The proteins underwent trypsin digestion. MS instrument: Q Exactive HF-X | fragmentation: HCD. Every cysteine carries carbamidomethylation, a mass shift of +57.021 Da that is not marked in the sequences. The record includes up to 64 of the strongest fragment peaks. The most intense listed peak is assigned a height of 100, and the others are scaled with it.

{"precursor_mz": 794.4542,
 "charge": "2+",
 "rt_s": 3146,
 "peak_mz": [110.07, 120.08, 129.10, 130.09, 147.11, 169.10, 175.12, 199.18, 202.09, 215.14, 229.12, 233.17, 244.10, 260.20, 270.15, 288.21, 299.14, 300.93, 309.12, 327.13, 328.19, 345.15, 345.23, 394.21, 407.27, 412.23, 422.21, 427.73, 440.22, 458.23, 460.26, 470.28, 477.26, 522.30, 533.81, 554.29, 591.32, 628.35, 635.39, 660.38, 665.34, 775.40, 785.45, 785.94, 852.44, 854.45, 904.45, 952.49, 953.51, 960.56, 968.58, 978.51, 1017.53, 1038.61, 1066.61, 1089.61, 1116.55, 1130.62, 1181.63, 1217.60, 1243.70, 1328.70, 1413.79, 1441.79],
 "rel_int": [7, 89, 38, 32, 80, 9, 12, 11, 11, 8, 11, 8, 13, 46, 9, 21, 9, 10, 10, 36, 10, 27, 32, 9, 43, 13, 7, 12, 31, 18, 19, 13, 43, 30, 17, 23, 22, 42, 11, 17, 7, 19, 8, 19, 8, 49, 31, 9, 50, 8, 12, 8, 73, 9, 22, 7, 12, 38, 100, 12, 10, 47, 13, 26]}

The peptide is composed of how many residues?
The peptide has 14 residues.

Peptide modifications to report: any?
None.

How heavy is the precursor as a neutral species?
Evaluating 2 × (m/z − 1.00728) gives 1586.894 Da.

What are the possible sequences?
  RLAESAPEVIDFIK (confidence 99%)

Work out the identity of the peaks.
F immonium 120.08, y1-H2O+ 129.10, y1-NH3+ 130.09, y1+ 147.11, int(AP) 169.10, int(EV) 229.12, y2+ 260.20, int(VID) 328.19, y3+ 407.27, b8++ 427.73, b4+ 470.28, b9++ 477.26, y4+ 522.30, b10++ 533.81, int(PEVID) 554.29, b11++ 591.32, b6+ 628.35, y5+ 635.39, prec-H2O++ 785.45, prec-NH3++ 785.94, b8+ 854.45, b9+ 953.51, y8+ 960.56, a10+ 1038.61, b10+ 1066.61, b11+ 1181.63, b12+ 1328.70, y13-H2O+ 1413.79, b13+ 1441.79

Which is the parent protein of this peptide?
Glycine--tRNA ligase beta subunit (glyS, A0AAW8RCC2, Carnobacterium divergens), residues 520 to 533.

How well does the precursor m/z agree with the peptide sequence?
The error is +17.0 ppm relative to the theoretical m/z of 794.4407.